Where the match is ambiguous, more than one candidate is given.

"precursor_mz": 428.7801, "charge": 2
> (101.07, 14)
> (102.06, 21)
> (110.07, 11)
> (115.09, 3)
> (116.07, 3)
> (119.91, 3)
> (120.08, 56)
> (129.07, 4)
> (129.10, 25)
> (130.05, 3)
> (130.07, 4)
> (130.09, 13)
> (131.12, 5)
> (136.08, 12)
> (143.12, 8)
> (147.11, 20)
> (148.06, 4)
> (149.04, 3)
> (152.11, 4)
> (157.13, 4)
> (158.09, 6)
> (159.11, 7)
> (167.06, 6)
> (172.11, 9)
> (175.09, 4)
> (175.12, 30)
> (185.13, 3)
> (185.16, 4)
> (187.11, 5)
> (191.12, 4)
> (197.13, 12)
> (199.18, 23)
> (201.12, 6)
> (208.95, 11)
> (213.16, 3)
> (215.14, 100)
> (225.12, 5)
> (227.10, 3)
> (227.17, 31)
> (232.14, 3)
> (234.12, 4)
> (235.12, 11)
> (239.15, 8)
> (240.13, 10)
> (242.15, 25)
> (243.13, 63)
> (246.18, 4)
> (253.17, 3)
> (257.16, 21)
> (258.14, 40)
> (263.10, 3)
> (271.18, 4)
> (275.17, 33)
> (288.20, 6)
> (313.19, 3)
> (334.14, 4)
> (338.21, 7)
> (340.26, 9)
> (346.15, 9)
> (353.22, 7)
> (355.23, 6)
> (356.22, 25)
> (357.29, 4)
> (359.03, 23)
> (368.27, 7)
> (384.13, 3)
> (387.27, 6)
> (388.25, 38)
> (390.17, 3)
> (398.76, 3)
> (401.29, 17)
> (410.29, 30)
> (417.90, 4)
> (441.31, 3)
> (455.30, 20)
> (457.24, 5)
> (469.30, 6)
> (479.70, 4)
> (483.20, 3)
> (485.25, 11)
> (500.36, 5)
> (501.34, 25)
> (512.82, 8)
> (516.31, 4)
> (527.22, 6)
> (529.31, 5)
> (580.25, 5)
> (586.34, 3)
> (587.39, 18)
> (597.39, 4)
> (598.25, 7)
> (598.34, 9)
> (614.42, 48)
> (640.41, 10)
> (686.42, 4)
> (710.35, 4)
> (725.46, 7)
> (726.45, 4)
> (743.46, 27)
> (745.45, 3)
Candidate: LEILLQK [favoured, 65%]; alternatively LELLLQK [outside chance, 30%]
Precursor neutral mass: 855.546 Da
Marked peaks (first sequence): 147.11 y(1)+; 275.17 y(2)+; 388.25 y(3)+; 501.34 y(4)+; 614.42 y(5)+; 743.46 y(6)+; 243.13 b(2)+; 356.22 b(3)+; 469.30 b(4)+; 129.10 y(1)-H2O+; 130.09 y(1)-NH3+; 257.16 y(2)-H2O+; 258.14 y(2)-NH3+; 597.39 y(5)-NH3+; 725.46 y(6)-H2O+; 225.12 b(2)-H2O+; 215.14 a(2)+; 441.31 a(4)+; 340.26 int ILL; 355.23 int LLQ; 101.07 imm(Q); 102.06 imm(E)

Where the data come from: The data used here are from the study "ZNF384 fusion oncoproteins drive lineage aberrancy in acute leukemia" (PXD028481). Biological source: Homo sapiens. The protease used was trypsin. Spectra were acquired by HCD fragmentation; the instrument was Q Exactive.